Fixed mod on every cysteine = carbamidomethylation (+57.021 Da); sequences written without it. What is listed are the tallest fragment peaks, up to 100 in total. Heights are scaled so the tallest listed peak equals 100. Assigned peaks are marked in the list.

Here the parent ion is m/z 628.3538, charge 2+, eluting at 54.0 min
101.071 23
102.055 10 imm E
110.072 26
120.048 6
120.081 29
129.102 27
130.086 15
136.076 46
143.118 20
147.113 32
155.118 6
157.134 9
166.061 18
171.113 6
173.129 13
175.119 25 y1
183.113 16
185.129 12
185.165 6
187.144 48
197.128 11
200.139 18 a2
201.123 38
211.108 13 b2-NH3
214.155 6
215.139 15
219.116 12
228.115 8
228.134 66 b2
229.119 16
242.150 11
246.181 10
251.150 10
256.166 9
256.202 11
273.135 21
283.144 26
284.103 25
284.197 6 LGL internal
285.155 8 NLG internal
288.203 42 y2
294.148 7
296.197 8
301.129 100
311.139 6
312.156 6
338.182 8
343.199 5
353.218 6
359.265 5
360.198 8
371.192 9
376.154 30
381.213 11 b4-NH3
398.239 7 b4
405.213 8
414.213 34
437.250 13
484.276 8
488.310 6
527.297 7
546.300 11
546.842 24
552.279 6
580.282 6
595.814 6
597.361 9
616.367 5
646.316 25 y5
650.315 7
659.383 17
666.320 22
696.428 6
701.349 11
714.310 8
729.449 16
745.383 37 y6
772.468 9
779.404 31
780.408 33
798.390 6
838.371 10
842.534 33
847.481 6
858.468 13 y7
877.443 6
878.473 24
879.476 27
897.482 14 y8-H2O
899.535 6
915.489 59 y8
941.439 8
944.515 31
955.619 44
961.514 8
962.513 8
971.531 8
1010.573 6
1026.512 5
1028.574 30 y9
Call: LNLGLVNEDIR
Match confidence: 0.99
Modifications: none | Formula: C54H94N16O18 | Theoretical neutral mass: 1254.6932 Da | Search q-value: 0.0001 | Protein match: Guanine nucleotide exchange protein SMCR8 (Smcr8, Q3UMB5) | Protein's organism: Mus musculus

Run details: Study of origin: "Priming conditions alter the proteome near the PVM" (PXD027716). The sample analysed here came from Mus musculus. Experimental condition: strain: T. gondii ME49 expressing GFP and luciferase; material: bone marrow-derived dendritic cells; treatment: Toxoplasma gondii infection; time: 2 h post-infection. Protein digestion was performed with trypsin. How were the spectra acquired? On Q Exactive HF, using HCD.